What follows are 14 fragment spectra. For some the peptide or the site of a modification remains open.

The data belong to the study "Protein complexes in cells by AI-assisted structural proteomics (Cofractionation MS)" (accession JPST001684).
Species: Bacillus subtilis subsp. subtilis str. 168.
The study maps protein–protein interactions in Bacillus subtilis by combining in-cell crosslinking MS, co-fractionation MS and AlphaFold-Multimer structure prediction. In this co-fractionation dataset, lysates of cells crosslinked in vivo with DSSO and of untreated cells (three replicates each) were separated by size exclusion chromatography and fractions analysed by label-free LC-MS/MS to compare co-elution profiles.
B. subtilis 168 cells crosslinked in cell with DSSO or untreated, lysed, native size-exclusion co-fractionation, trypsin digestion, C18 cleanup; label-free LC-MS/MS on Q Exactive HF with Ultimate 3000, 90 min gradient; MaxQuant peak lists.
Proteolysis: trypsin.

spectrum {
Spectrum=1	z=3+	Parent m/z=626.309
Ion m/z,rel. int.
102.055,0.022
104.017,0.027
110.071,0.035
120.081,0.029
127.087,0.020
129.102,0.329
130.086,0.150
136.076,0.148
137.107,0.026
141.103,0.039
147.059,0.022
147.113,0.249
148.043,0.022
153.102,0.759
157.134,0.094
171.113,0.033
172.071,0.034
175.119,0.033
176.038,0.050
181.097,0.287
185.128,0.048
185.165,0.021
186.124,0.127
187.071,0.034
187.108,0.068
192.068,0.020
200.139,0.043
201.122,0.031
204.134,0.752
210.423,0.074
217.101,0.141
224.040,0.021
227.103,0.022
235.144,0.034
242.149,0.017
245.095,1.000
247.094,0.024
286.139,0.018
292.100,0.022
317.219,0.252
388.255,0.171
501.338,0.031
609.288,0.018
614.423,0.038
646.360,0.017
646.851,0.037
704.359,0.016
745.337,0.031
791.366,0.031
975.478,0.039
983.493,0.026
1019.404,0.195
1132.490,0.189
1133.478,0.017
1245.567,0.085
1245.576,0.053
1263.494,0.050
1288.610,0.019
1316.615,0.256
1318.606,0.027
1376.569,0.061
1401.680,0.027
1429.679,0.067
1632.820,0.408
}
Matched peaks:
102.06	E immonium
129.10	y1-H2O
130.09	y1-NH3
136.08	Y immonium
147.11	y1
157.13	internal-IA-CO
171.11	internal-IG
181.10	b2-CH4SO
185.13	internal-IA
186.12	y2-H2O
187.07	internal-GE
187.11	y2-NH3
204.13	y2
217.10	a2
227.10	internal-PE
242.15	internal-AIG
245.10	b2
317.22	y3
388.26	y4
501.34	y5
614.42	y6
745.34	b13++
1263.49	b11
1376.57	b12
1632.82	y15
Match: PM[Oxidation]PEDGYRGEDIIAIGK
Conf.: 95%
Close rivals: none close
Calculated mass: 1875.9037 Da
From protein: Arginine--tRNA ligase (argS, P46906)

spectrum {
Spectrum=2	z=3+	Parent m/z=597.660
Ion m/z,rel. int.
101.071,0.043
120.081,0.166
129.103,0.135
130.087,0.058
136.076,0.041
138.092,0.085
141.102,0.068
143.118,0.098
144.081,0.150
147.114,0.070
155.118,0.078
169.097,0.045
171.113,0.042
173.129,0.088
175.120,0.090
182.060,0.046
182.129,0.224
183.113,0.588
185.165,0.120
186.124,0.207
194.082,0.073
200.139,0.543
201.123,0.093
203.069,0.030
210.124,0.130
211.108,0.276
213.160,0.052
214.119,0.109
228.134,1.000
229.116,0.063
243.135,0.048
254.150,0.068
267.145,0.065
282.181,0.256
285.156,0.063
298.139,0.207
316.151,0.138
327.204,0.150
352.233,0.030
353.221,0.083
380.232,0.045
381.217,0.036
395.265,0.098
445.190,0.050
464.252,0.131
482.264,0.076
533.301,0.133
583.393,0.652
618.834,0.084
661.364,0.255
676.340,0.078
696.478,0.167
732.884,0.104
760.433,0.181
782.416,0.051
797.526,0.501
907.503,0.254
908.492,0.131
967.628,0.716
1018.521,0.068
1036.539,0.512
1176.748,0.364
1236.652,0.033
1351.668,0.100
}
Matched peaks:
101.07	Q immonium
120.08	F immonium
129.10	y1-H2O
130.09	y1-NH3
147.11	y1
200.14	a2
210.12	b2-H2O
211.11	b2-NH3
228.13	b2
298.14	internal-LDS-H2O
316.15	internal-LDS
327.20	b3
445.19	internal-DSIE
533.30	y4
618.83	y10++
661.36	y5
676.34	y11++
732.88	y12++
760.43	y6
782.42	y13++
907.50	y7
1018.52	y8-H2O
1036.54	y8
1236.65	y10
1351.67	y11
Match: LNVLDSIEFVQSE[Methyl]RK
Conf.: 50%
Close rivals: LNVLDSIEFVQSER[Methyl]K, probability 40%
The site of the modification is ambiguous.
From protein: Phenylalanine--tRNA ligase beta subunit (pheT, P17922)

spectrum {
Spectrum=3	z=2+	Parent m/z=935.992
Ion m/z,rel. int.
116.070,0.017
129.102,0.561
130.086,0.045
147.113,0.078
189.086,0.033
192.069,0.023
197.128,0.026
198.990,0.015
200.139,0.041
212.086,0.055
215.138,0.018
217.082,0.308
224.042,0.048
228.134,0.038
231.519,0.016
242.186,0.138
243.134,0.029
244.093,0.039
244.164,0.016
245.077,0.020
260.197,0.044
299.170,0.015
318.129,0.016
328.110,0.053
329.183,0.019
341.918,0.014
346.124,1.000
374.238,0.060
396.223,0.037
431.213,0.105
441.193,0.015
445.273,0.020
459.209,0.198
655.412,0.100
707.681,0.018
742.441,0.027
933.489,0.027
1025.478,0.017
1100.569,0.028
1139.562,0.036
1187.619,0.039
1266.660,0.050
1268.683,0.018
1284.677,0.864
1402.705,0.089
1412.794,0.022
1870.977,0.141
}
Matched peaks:
129.10	y1-H2O
130.09	y1-NH3
147.11	y1
189.09	a2
200.14	internal-NI-CO
215.14	internal-EI-CO
217.08	b2
228.13	internal-NI
242.19	y2-H2O
243.13	internal-EI
245.08	internal-DE
260.20	y2
299.17	internal-LAN
318.13	a3
328.11	b3-H2O
346.12	b3
374.24	y3
396.22	internal-PLAN
431.21	a4
441.19	b4-H2O
445.27	y4
459.21	b4
655.41	y6
742.44	y7
1187.62	y12
1266.66	y13-H2O
1284.68	y13
1412.79	y14
1870.98	p
Match: TDEIKPSGTGE[Methyl]SPLANIK
Conf.: 85%
Close rivals: none close
Calculated mass: 1869.9684 Da
From protein: Leucine--tRNA ligase (leuS, P36430)

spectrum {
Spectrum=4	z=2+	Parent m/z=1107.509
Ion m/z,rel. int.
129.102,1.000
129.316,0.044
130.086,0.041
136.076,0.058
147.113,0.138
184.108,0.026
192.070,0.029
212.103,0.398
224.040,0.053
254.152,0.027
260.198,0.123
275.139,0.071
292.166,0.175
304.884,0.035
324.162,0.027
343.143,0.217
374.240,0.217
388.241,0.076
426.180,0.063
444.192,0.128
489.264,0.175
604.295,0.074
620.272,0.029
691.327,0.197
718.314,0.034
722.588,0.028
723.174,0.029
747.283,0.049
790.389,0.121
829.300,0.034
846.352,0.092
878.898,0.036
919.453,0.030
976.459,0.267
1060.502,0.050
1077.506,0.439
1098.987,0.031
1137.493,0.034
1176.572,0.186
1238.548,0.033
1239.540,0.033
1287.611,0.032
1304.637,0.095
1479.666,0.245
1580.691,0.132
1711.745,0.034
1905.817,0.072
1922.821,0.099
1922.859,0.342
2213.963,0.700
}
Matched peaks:
129.10	y1-H2O
130.09	y1-NH3
136.08	Y immonium
147.11	y1
184.11	internal-PN-CO
212.10	internal-PN
260.20	y2
275.14	b2-NH3
292.17	b2
343.14	internal-PNM
374.24	y3
444.19	internal-PNMT
489.26	y4
604.30	y5
691.33	y6
718.31	b6-NH3
747.28	internal-PNMTC[+71.0371]Q[+0.9840]
790.39	y7
919.45	y8
976.46	y9
1077.51	y10
1098.99	p-NH3++
1137.49	b9
1176.57	y11
1238.55	b10
1287.61	y12-H2O
1479.67	y13
1580.69	y14
1711.75	y15
1905.82	y17-NH3
1922.86	y17
Match: YKPNMTC[+71.0371]Q[+0.9840]VTGEVSDDNLK
Conf.: 75%
Close rivals: YKPN[+0.9840]MTC[+71.0371]QVTGEVSDDNLK, probability 10%
The site of the modification is ambiguous.
From protein: Transition state regulatory protein AbrB (abrB, P08874)

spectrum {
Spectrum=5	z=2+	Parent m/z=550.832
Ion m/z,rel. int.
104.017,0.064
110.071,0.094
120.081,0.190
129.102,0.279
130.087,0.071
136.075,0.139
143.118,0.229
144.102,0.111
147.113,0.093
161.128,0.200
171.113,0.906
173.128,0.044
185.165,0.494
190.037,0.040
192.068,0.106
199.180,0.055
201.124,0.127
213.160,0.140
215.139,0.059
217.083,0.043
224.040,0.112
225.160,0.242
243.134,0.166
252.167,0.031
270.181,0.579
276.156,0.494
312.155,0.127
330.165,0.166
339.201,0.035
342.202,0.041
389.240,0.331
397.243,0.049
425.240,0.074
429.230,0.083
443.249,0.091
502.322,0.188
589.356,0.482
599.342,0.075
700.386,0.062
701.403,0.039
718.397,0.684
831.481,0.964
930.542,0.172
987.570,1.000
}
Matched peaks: nothing assigned
Match: not identified

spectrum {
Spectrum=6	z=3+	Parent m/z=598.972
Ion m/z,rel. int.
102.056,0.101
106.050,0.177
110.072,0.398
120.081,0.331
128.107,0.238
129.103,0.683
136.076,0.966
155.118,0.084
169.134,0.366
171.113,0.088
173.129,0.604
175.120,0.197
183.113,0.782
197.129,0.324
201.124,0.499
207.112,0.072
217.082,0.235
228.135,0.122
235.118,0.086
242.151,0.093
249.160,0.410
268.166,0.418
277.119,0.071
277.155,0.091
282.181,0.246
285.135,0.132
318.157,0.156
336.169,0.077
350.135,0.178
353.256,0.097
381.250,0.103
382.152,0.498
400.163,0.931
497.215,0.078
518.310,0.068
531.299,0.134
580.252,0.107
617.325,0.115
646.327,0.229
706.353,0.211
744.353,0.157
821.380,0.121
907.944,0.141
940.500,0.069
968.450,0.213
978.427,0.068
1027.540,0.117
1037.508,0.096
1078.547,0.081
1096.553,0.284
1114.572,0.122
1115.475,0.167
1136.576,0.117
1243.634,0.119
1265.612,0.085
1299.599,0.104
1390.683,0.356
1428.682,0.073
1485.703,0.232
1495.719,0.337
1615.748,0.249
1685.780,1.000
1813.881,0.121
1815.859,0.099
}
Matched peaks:
102.06	E immonium
106.05	y1
110.07	H immonium
120.08	F immonium
173.13	a2
183.11	b2-H2O
201.12	b2
217.08	y2-H2O
268.17	internal-PVA
282.18	b3-H2O
381.25	internal-PVAI
518.31	internal-PVAIH
978.43	y9
1115.48	y10
1299.60	y12
1495.72	y14
Match: VTVPVAIHLDHGSSFES
Conf.: 90%
Close rivals: none close
Calculated mass: 1793.8948 Da
From protein: Probable fructose-bisphosphate aldolase (fbaA, P13243)

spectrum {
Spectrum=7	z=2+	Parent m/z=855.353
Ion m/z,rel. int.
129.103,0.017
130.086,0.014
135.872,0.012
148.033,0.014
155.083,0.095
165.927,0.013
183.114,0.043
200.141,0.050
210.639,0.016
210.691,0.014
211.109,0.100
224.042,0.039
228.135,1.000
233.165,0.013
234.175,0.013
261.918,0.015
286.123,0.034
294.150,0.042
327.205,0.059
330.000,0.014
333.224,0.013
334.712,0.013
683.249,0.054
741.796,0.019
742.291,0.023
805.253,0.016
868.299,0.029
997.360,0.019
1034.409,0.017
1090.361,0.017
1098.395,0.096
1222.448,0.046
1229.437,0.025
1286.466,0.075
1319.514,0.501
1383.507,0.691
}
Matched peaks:
155.08	internal-PG
200.14	a2
211.11	b2-NH3
228.14	b2
286.12	internal-PGM
327.21	b3
868.30	y7
997.36	y8
1098.40	y9
1229.44	y10
1286.47	y11
1383.51	y12
Match: LNVPGMTEC[+71.0371]PSC[+71.0371]GEM
Conf.: 90%
Close rivals: none close
From protein: Large ribosomal subunit protein bL32 (rpmF, O34687)

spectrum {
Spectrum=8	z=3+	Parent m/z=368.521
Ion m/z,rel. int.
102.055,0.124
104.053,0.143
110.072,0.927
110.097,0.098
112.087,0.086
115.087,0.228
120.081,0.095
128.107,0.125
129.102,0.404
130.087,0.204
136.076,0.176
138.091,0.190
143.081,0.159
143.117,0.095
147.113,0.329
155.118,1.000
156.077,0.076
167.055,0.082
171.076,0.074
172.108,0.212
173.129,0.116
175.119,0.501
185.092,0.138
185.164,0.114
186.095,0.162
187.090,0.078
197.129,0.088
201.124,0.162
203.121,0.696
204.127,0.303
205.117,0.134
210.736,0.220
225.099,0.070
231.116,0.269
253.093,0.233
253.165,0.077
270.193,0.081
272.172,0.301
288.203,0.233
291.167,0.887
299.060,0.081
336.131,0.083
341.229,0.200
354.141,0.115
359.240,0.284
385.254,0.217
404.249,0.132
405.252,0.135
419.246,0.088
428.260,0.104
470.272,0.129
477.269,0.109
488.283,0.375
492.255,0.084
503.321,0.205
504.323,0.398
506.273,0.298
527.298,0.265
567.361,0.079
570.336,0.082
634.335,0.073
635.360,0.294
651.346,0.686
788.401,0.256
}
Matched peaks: nothing assigned
Match: none found

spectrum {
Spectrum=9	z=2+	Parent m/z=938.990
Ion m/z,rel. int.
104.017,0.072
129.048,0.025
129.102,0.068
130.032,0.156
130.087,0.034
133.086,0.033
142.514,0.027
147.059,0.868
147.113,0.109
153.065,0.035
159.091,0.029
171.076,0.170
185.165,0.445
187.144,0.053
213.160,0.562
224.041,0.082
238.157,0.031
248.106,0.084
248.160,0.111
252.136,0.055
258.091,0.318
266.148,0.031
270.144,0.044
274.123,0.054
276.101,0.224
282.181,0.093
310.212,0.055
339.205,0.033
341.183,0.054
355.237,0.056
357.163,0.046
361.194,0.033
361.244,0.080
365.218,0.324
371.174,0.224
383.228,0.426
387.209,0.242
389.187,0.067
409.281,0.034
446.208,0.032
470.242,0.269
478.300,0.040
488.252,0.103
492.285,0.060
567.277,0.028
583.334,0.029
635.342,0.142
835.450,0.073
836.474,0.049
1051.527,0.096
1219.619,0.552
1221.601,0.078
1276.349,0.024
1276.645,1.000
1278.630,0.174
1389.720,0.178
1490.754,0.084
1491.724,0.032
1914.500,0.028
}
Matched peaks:
129.10	y1-H2O
130.09	y1-NH3
147.11	y1
185.17	a2
213.16	b2
248.11	internal-C[+71.0371]T-CO
248.16	y2
258.09	internal-C[+71.0371]T-H2O
274.12	internal-VC[+71.0371]
276.10	internal-C[+71.0371]T
361.24	y3
371.17	internal-C[+71.0371]TI-H2O
387.21	b3
389.19	internal-C[+71.0371]TI
446.21	internal-C[+71.0371]TIG
470.24	b4-H2O
488.25	b4
492.29	y4
583.33	b5-H2O
635.34	y5
835.45	y7
1051.53	y9
1219.62	y11
1276.65	y12
1389.72	y13
1490.75	y14
Match: IVC[+71.0371]TIGPASESIE[+14.0157]MLTK
Conf.: 40%
Close rivals: none close

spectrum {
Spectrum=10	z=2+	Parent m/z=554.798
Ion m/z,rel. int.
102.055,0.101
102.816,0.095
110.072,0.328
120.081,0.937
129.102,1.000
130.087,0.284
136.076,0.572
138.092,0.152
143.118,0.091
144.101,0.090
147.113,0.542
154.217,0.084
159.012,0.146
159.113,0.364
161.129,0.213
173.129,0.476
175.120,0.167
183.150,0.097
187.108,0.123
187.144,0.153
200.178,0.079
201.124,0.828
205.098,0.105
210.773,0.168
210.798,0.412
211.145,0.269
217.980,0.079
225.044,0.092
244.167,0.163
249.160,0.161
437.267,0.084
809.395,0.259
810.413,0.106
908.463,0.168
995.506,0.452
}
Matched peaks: nothing assigned
Match: no reliable match

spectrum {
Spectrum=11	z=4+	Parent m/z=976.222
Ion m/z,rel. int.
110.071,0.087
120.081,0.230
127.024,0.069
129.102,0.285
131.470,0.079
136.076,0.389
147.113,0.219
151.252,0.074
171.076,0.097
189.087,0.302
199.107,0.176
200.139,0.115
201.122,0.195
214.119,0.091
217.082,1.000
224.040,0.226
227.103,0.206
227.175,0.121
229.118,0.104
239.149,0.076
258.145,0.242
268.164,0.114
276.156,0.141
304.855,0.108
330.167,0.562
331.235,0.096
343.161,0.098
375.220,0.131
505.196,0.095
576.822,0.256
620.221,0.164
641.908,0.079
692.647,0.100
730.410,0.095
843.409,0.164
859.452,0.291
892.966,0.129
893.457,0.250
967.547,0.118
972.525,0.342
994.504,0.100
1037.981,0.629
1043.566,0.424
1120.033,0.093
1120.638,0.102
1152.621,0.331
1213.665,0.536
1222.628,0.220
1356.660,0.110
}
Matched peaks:
110.07	H immonium
129.10	y1-H2O
136.08	Y immonium
147.11	y1
189.09	a2
199.11	internal-PE-CO
201.12	internal-VE-CO
214.12	internal-VN
217.08	b2
227.10	internal-PE
227.18	internal-IL
229.12	internal-VE
258.15	y2-H2O
276.16	y2
330.17	b3
343.16	internal-EVN
375.22	y3
620.22	internal-PEYDD
843.41	y14++
967.55	y8
994.50	b9
1037.98	y17++
1222.63	b11
1356.66	y11
Match: SEILETLAHVEVNIDYPEYDDVEEMTHQILVEK picked at isotope +1
Conf.: 80%
Close rivals: SEILETLAHVEVN[Deamidated]IDYPEYDDVEEMTHQILVEK, probability 10%
A deamidated peptide is hard to tell from a heavier isotope of the unmodified one.
From protein: tRNA modification GTPase MnmE (mnmE, P25811)

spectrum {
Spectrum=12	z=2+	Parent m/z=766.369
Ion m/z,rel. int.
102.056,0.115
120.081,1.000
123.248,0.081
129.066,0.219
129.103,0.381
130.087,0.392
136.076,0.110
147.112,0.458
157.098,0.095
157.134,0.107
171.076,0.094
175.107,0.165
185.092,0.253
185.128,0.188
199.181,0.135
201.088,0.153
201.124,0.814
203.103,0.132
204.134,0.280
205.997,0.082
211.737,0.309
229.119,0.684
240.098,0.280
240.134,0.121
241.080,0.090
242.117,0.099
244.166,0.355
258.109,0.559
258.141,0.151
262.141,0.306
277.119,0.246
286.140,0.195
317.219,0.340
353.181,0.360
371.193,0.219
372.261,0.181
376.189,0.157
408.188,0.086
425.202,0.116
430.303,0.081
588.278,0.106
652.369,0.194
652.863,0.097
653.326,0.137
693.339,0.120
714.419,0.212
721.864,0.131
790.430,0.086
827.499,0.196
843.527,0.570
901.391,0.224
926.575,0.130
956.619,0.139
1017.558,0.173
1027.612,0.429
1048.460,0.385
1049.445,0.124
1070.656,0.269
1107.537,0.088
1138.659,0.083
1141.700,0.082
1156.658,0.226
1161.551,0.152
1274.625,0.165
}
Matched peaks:
102.06	a1
120.08	F immonium
129.10	y1-H2O
130.09	y1-NH3
136.08	Y immonium
147.11	y1
240.10	b2-H2O
241.08	b2-NH3
258.11	b2
262.14	y2
353.18	b3-H2O
371.19	b3
425.20	y3
653.33	y5
693.34	y11-NH3++
901.39	y7
1048.46	y8
1107.54	b9
1161.55	y9
1274.63	y10
Match: EQLIFPEIDYDK plus a sodium ion in place of a proton (+21.982 Da), site not determined
Conf.: 90%
Close rivals: none close
From protein: Large ribosomal subunit protein uL5 (rplE, P12877)

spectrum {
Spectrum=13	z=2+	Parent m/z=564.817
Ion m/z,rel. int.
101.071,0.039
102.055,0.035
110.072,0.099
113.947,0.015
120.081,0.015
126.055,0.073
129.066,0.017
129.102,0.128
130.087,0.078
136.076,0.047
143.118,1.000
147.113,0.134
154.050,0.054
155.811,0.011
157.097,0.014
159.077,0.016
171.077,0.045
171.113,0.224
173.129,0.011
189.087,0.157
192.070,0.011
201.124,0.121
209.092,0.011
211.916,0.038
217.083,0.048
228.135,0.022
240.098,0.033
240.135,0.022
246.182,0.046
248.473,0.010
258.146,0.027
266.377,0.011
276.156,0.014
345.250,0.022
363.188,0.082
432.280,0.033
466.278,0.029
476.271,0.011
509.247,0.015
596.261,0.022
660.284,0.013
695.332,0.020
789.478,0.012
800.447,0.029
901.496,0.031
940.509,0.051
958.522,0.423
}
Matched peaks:
129.10	y1-H2O
130.09	y1-NH3
143.12	a2
147.11	y1
157.10	internal-VG
159.08	internal-GT
171.11	b2
173.13	internal-LS-CO
201.12	internal-LS
228.14	b3
240.14	internal-VGT-H2O
246.18	y2
258.15	internal-VGT
345.25	y3
432.28	y4
800.45	y8
901.50	y9
940.51	y10-H2O
958.52	y10
Match: AVGTN[Ammonia-loss]GTLSVVK
Conf.: 70%
Close rivals: none close

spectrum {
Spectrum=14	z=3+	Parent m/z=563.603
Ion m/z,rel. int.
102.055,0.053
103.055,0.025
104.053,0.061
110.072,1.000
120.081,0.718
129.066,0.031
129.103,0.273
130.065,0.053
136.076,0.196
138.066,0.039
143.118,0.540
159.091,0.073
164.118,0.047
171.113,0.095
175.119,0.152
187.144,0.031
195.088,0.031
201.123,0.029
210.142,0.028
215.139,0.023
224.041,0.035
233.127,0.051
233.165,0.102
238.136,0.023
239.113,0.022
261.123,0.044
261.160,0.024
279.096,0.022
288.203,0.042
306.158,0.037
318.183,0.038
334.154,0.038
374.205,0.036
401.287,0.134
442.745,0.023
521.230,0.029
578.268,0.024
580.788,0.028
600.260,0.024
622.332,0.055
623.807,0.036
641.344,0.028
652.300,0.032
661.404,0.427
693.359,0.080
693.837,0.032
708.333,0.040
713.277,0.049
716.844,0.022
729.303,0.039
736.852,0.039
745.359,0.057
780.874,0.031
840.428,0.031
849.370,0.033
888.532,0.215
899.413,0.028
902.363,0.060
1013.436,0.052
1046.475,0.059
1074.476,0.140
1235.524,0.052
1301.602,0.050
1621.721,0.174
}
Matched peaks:
102.06	E immonium
120.08	F immonium
129.07	b2
136.08	Y immonium
175.12	y1
239.11	b4-H2O
622.33	y5
623.81	y11++
693.36	y6
708.33	y13-NH3++
716.84	y13++
745.36	y14++
780.87	y15++
840.43	y7
849.37	b10
Match: GAAGGEEAALFAGNLYR plus a sodium ion in place of a proton (+21.982 Da), site not determined
Conf.: 55%
Close rivals: none close